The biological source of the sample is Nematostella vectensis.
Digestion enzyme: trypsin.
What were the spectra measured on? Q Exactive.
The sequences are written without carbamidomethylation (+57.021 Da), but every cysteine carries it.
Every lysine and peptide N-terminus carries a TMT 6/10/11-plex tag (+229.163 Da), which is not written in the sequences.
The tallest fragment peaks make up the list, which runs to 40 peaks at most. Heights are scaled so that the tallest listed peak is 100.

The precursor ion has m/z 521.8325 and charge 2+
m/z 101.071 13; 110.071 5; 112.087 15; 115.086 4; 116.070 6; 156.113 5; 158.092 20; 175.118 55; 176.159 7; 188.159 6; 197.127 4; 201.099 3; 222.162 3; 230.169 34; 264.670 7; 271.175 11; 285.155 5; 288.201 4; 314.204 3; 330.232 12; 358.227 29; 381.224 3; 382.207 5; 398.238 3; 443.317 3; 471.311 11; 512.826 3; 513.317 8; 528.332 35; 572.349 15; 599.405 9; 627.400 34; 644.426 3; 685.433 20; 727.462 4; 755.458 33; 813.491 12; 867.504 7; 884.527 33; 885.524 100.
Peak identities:
y1+ 175.118
y2+ 288.201
y5+ 572.349
y6+ 685.433
b1+ 358.227
b2+ 471.311
b3+ 528.332
b4+ 627.400
b5+ 755.458
y1-NH3+ 158.092
y2-NH3+ 271.175
a1+ 330.232
a2+ 443.317
a4+ 599.405
a5+ 727.462
prec-H2O++ 512.826
prec-NH3++ 513.317
internal GVQ 285.155
internal IGVQ 398.238
immonium Q 101.071
immonium R-NH3 112.087
intact tag 230.169
Possible identities:
#1 QIGVQLR	99%
Calculated monoisotopic mass: 1041.6498 Da | Intensity explained: 64% | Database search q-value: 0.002 | Source protein: Tudor domain-containing protein (NEMVEDRAFT_v1g246510, A7SP53) | Protein positions: 542-548 | Neutral mass: 1041.650 Da | Residues the ladder does not order: none